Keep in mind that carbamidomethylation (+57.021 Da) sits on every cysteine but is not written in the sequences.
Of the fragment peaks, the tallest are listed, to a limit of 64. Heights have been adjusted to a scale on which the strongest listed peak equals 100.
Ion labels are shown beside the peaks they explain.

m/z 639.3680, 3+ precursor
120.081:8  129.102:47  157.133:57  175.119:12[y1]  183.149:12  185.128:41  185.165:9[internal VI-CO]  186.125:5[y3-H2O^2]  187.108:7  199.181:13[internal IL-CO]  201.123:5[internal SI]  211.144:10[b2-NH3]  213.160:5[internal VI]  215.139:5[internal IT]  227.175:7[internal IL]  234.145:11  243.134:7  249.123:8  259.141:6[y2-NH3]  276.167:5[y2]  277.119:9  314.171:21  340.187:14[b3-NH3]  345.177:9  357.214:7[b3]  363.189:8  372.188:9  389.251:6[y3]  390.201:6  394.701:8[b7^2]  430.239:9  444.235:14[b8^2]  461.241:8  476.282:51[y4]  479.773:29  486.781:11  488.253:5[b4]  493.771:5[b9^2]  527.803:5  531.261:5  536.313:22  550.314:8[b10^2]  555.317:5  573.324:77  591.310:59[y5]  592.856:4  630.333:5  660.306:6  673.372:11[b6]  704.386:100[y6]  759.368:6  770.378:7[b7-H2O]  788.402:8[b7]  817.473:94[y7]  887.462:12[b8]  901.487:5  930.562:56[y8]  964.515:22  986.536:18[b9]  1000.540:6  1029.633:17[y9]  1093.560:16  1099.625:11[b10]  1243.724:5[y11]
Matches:
* KVEMGKDVVILLDSITR: firm, 99%
PTMs: none
Chemical formula: C84H150N22O26S
Monoisotopic mass: 1915.0812 Da
Bonds covered: 13 of 16
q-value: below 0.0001
Protein: Transcription termination factor Rho (rho, A0AAI8QH47)
Residues: 263-279
Neutral mass: 1915.082 Da
Another precursor seems to contribute: ALEFIMPLESK, 2+, precursor 639.34. Ions: 185.13 b2, 234.15 y2, 314.17 b3, 363.19 y3, 461.24 b4, 573.32 y5, 964.52 y8, 1093.56 y9

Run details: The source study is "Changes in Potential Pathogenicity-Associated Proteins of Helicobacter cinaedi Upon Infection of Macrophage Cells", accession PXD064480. The sample comes from Helicobacter cinaedi CCUG 18818 = ATCC BAA-847. Sample conditions: strain: ATCC BAA-847. For digestion, trypsin was used. Tandem mass spectra were obtained on Q Exactive HF.